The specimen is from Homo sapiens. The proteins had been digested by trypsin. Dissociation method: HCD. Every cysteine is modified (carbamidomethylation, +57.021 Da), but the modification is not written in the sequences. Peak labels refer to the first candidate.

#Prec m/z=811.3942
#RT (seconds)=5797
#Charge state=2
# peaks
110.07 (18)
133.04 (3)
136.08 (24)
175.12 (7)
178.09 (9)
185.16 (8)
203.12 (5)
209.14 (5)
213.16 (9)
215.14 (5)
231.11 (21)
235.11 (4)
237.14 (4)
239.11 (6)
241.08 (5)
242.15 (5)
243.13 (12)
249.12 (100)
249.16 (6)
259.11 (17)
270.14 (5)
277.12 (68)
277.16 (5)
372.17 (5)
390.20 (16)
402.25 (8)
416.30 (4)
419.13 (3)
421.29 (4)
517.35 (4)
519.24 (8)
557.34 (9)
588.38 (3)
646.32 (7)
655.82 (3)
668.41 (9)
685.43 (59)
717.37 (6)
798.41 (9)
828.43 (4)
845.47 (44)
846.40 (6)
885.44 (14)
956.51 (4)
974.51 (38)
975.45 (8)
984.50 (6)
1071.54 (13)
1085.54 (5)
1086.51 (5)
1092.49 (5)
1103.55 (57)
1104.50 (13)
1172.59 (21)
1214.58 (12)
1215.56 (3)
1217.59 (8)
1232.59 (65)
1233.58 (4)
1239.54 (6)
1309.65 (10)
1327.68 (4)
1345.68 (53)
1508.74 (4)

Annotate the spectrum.
y3: 416.30
y4: 517.35
y5: 588.38
y6: 685.43
y7: 845.47
y8: 974.51
y9: 1103.55
y10: 1232.59
y11: 1345.68
y12: 1508.74
b2: 277.12
b3: 390.20
b4: 519.24
y6-NH3: 668.41
y9-H2O: 1085.54
y10-H2O: 1214.58
y10-NH3: 1215.56
y11-H2O: 1327.68
b2-H2O: 259.11
a2: 249.12
internal TL: 215.14
internal LE: 243.13
internal YL-CO: 249.16
internal PAT: 270.14
internal YL: 277.16
internal EEC: 419.13
immonium C(cam): 133.04
immonium Y: 136.08

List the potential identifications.
(+42.01)-AYLEEECPATLRK, 0.99